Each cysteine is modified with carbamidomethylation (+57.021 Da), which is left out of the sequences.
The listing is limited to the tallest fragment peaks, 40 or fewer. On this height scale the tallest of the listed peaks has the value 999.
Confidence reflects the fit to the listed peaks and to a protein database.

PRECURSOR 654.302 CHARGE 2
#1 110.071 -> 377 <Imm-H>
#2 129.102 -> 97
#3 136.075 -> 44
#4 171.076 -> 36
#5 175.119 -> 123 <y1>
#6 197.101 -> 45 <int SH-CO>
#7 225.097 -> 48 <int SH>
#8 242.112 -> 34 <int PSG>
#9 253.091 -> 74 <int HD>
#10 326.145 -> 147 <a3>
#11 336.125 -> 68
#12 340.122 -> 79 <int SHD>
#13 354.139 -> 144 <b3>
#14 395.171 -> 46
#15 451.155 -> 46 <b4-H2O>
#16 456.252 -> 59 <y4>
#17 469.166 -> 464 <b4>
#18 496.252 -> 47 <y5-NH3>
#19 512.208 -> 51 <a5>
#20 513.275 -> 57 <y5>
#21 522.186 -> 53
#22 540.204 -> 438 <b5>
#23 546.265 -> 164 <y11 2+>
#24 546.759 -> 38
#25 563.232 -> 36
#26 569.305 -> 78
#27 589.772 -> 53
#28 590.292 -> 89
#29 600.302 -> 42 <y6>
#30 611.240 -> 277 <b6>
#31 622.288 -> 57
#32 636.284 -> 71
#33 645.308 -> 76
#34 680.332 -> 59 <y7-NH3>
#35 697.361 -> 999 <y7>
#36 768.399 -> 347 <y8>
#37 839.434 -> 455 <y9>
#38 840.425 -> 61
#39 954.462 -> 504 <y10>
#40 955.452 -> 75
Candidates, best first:
1) [+42.0106]-SSHDAAPSGPPSR - near certain, 99%
Chemical formula: C53H82N18O21; Calculated mass: 1306.5902 Da; Matched intensity: 84%; Bonds covered: 9 of 12; Protein: Regulator of G-protein signaling 19 (Rgs19, Q9CX84); Protein positions: 24-36; Protein's organism: Mus musculus; Precursor neutral mass: 1306.589 Da; Stretches of unproven order: S1-S2, P10-S12

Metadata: Sample source (organism): Mus musculus. Conditions of this sample: genotype: wild type; material: spleen; extract: integral membrane fraction (carbonate-extracted); time: adult. Cleavage enzyme: trypsin.